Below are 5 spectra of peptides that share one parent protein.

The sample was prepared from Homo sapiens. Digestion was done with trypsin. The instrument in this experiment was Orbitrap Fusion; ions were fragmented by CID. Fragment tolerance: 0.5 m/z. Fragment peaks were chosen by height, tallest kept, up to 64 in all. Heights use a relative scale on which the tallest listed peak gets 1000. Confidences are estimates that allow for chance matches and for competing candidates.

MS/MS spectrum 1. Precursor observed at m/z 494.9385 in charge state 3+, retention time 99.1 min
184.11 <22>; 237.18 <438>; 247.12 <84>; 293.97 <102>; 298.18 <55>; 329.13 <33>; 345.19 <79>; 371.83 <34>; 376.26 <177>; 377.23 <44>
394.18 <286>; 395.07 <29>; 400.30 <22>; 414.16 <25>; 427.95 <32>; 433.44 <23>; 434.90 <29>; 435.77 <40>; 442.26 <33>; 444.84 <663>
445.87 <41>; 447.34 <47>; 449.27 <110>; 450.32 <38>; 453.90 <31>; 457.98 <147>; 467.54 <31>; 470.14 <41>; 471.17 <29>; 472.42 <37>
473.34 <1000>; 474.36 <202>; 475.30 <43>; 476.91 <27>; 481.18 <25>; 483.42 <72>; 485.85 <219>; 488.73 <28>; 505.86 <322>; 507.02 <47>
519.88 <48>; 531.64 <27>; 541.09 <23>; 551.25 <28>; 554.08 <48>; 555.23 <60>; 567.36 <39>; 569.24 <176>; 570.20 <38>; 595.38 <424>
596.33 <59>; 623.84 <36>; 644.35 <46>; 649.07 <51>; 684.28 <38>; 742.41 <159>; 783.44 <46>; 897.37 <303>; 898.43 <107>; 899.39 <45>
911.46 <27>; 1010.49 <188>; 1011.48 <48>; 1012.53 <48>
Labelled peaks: y1 +K(tmt) at 376.26, y2 +P at 473.34, y2++ at 237.18, y3++ +L at 293.97, y5++ +VN at 400.30, y6++ +D at 457.98, b5 at 470.14, b6 +V at 569.24, b7 +D at 684.28, b8 +V at 783.44, b9 +N at 897.37, b10 +L at 1010.49, b10++ at 505.86, b6-H2O at 551.25, y1 isotope at 377.23, y2 isotope at 474.36, b6 isotope at 570.20, b9 isotope at 898.43, b10 isotope at 1011.48
ID: GEGPEVDVNLPK(tmt)
Assignment confidence: firm, 99%

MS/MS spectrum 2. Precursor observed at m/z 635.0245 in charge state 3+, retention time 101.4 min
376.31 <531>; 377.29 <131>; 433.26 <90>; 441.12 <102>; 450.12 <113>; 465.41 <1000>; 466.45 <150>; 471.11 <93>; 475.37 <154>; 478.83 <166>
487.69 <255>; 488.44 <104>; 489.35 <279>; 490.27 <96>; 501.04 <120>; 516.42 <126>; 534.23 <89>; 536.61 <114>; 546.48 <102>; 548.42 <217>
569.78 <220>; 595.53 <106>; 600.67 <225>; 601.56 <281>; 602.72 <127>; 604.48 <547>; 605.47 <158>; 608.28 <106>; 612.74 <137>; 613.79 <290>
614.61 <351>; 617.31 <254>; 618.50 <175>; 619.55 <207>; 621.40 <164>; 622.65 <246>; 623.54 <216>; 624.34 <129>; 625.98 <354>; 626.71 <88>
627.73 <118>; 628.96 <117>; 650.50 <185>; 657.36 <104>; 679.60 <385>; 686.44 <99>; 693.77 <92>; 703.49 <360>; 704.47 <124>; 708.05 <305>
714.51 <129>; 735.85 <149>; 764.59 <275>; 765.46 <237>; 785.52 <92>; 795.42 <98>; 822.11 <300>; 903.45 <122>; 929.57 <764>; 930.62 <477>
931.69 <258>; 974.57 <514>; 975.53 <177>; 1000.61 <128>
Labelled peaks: y1 +K(tmt) at 376.31, y2 +I at 489.35, y3 +D at 604.48, y4 +V at 703.49, y6 +PE at 929.57, y6++ at 465.41, y7 +A at 1000.61, y7++ at 501.04, y8++ +K(tmt) at 679.60, y11++ +GDL at 822.11, b4 at 433.26, b6 +LK(tmt) at 903.45, b7 +A at 974.57, b7++ at 487.69, b8++ +P at 536.61, b10++ +EV at 650.50, b11++ +D at 708.05, b12++ +I at 764.59, y4-NH3 at 686.44, y1 isotope at 377.29, y2 isotope at 490.27, y3 isotope at 605.47, y4 isotope at 704.47, y6 isotope at 930.62, b7 isotope at 975.53
ID: MEGDLK(tmt)APEVDIK(tmt)
Assignment confidence: firm, 99%

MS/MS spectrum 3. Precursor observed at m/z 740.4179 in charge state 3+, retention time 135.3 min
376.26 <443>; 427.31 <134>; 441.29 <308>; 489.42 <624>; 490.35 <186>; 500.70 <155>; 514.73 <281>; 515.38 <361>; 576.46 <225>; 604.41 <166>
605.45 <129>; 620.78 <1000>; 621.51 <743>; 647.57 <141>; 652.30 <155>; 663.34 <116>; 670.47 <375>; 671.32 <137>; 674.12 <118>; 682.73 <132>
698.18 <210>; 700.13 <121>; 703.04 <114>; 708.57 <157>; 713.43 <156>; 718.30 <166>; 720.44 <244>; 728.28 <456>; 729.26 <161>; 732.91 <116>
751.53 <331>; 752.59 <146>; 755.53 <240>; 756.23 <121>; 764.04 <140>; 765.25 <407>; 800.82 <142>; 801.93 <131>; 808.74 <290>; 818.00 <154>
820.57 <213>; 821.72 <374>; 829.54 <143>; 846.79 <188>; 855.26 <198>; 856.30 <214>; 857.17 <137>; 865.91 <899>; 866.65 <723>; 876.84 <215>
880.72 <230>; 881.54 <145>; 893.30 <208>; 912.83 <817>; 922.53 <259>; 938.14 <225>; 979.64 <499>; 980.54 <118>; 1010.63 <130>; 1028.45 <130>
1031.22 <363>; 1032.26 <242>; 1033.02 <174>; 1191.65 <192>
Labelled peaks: y1 +K(tmt) at 376.26, y2 +I at 489.42, y3 +D at 604.41, y4 +F at 751.53, y6 +VE at 979.64, y8 +PD at 1191.65, b6++ at 620.78, b9++ +VEF at 808.74, b10++ +D at 865.91, b11++ +I at 922.53, b4-H2O at 1010.63, y4 isotope at 752.59, y6 isotope at 980.54
ID: (tmt)-K(tmt)MYFPDVEFDIK(tmt)
Assignment confidence: firm, 99%

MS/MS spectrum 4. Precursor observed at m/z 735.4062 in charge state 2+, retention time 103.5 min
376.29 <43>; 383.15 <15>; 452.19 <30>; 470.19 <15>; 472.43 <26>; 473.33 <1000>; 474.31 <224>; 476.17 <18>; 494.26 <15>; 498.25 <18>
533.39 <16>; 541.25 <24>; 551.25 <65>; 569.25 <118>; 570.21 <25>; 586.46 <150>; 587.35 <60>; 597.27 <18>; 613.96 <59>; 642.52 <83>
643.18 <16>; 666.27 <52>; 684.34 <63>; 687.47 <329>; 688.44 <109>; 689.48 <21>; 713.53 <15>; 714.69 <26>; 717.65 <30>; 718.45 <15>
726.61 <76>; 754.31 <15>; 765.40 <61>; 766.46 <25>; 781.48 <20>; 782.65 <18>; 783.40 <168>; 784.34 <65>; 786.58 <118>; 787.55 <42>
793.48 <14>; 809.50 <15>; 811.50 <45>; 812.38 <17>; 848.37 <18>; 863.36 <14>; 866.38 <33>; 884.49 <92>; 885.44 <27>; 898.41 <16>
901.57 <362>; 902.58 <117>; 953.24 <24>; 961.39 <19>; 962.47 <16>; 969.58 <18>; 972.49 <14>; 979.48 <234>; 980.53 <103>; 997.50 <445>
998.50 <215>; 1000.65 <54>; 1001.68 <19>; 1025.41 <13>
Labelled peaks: y1 +K(tmt) at 376.29, y2 +P at 473.33, y3 +L at 586.46, y4 +T at 687.47, y5 +V at 786.58, y6 +D at 901.57, y7 +V at 1000.65, y9++ +PE at 613.96, y10++ +G at 642.52, b6 at 569.25, b7 +D at 684.34, b8 +V at 783.40, b9 +T at 884.49, b10 +L at 997.50, b5-H2O at 452.19, b6-H2O at 551.25, b7-H2O at 666.27, b8-H2O at 765.40, b9-H2O at 866.38, b10-H2O at 979.48, a6 at 541.25, precursor-H2O++ at 726.61, y2 isotope at 474.31, b6 isotope at 570.21, y3 isotope at 587.35, y4 isotope at 688.44, b8-H2O isotope at 766.46, b8 isotope at 784.34, y5 isotope at 787.55, b9 isotope at 885.44, y6 isotope at 902.58, b10-H2O isotope at 980.53, b10 isotope at 998.50, y7 isotope at 1001.68
ID: GEGPEVDVTLPK(tmt)
Assignment confidence: firm, 99%

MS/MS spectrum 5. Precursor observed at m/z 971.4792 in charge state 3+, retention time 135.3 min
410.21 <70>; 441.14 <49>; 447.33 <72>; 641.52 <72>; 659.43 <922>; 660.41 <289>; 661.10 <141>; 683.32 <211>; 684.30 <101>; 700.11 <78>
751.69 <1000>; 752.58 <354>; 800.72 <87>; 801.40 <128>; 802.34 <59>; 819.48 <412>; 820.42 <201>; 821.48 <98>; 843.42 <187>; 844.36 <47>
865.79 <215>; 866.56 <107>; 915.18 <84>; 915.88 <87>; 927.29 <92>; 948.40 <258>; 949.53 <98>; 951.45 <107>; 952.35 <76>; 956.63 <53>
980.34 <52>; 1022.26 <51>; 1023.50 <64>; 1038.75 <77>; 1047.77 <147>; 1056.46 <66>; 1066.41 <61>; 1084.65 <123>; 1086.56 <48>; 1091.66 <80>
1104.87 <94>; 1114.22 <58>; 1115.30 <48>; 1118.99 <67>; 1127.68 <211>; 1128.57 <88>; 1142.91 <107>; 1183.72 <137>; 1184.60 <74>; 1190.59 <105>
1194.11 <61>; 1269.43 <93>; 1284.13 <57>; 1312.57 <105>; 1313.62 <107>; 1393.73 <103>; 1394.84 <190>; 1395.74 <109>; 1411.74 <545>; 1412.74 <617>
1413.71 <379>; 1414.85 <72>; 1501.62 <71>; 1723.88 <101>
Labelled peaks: y2 +AK(tmt) at 447.33, y4 +PD at 659.43, y5 +C(cam) at 819.48, y5++ at 410.21, y6 +E at 948.40, y8 +EL at 1190.59, y11 +PDV at 1501.62, y11++ at 751.69, y12++ +V at 800.72, y13++ +E at 865.79, y14++ +V at 915.18, y16++ +VD at 1022.26, y18++ +PS at 1114.22, y19++ +G at 1142.91, b11 at 1084.65, b12 +V at 1183.72, b13 +E at 1312.57, b14 +V at 1411.74, b20++ at 1047.77, b21++ +C(cam) at 1127.68, b24++ +PDA at 1269.43, y4-H2O at 641.52, b10-H2O at 951.45, b11-H2O at 1066.41, b14-H2O at 1393.73, b20-H2O++ at 1038.75, y4 isotope at 660.41, y5 isotope at 820.42, y6 isotope at 949.53, b10-H2O isotope at 952.35, b12 isotope at 1184.60, b13 isotope at 1313.62
ID: LEGDLTGPSVDVEVPDVELEC(cam)PDAK(tmt)
Assignment confidence: firm, 99%

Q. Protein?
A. Neuroblast differentiation-associated protein AHNAK (AHNAK, Q09666).